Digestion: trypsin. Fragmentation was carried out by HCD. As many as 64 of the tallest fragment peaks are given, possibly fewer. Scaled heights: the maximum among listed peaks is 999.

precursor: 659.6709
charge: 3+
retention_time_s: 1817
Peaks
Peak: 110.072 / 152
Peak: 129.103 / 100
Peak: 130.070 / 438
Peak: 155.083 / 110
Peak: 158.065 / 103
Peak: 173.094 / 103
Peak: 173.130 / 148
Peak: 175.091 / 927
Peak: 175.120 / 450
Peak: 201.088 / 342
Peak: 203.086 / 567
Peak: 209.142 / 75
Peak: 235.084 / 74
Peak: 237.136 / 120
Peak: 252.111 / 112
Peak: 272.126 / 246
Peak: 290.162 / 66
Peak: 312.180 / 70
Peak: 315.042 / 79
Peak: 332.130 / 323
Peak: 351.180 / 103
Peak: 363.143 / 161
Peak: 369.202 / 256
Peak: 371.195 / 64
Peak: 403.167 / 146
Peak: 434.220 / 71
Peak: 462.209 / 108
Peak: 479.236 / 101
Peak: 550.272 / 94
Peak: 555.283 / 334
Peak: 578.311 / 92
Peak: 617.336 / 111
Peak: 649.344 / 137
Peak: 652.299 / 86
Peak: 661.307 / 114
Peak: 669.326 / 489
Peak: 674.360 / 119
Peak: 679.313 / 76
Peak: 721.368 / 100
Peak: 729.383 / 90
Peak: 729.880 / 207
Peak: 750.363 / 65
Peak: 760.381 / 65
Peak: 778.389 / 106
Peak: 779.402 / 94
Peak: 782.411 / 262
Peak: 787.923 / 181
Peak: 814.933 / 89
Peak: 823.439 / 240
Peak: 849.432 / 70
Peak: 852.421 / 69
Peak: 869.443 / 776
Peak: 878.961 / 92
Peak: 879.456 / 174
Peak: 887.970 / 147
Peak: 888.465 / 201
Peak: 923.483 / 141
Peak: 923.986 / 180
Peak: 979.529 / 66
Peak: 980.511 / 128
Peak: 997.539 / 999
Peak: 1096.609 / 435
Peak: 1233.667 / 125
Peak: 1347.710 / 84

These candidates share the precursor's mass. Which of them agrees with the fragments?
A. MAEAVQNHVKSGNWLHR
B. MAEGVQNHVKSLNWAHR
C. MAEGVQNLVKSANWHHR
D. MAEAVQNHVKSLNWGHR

Answer: D (MAEAVQNHVKSLNWGHR).

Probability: 99%
Fragment matches:
997.539,y8
175.091,a2
869.443,y7
203.086,b2
669.326,y5
175.120,y1
1096.609,y9
201.088,internal AE
555.283,y4
332.130,b3
782.411,y6
369.202,y3
272.126,internal AEA
823.439,y14(2+)
729.880,y12-NH3(2+)
888.465,y15(2+) 13C
787.923,y13(2+)
923.986,y16(2+) 13C
879.456,y15-NH3(2+)
110.072,H immonium
887.970,y15(2+)
403.167,b4
923.483,y16(2+)
980.511,y8-NH3
1233.667,y10
237.136,internal HV
674.360,y11(2+)
252.111,internal NH
617.336,y10(2+)
351.180,internal NHV
173.094,internal AE-CO
479.236,internal VQNH
878.961,y15-H2O(2+)
729.383,y12-H2O(2+)
814.933,y14-NH3(2+)
652.299,y5-NH3
1347.710,y11
209.142,internal HV-CO
312.180,y2
852.421,y7-NH3
979.529,y8-H2O
371.195,internal AEAV